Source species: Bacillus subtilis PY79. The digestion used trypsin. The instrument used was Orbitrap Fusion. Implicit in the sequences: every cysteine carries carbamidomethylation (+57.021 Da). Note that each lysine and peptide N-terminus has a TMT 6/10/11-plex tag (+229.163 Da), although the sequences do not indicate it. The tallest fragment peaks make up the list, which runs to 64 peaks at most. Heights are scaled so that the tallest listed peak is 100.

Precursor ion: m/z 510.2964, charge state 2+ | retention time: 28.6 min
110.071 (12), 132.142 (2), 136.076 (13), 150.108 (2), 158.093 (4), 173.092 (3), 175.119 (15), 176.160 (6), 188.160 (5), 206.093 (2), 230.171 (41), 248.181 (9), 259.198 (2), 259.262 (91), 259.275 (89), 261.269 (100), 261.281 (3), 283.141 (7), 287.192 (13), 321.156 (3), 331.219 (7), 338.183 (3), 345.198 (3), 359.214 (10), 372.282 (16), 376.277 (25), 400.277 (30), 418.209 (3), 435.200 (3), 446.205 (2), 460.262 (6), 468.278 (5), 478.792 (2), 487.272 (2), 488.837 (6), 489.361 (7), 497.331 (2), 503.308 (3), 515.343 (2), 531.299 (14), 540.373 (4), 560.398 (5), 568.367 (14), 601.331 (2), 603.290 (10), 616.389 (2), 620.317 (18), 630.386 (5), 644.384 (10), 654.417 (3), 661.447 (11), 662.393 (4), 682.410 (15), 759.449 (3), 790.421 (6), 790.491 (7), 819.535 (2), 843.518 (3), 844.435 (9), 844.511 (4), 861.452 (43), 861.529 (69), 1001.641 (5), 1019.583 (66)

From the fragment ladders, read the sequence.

Precursor at m/z 510.2964 and 2+, hence neutral mass 1018.578 Da.

y series, C-terminal residue first, counted from water plus a proton (19.018):
y1 175.119: +156.101 = R
y2 338.183: +163.064 = Y
y(n) 620.317: +282.134 = a gap (residues unknown)
Intact peptide (MH+) less the final y ion: 399.27 = a gap that fits A + V, or G + L/I, after taking off the terminal +229.16 (order open)

From a start of one proton (1.007), the b ions read from the N-terminal end:
b1 287.192: +286.185 = G with the terminal +229.16
b2 400.277: +113.085 = L/I
b3 497.331: +97.054 = P
b4 568.367: +71.036 = A
b5 682.410: +114.043 = N
Gap from the last b ion to MH+ - H2O: 319.16 = a gap that fits R + Y (order open)

We match the spectrum to GIPANYR, calculated mass 1018.576 Da. Note that the steps do not separate L from I.

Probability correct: 99%
Peaks accounted for: 175.119 y1, 338.183 y2, 620.317 y5, 287.192 b1, 400.277 b2, 497.331 b3, 568.367 b4, 682.410 b5, 158.093 y1-NH3, 321.156 y2-NH3, 435.200 y3-NH3, 603.290 y5-NH3, 259.198 a1, 372.282 a2, 540.373 a4, 654.417 a5, 1019.583 precursor, 136.076 Y immonium, 230.171 whole tag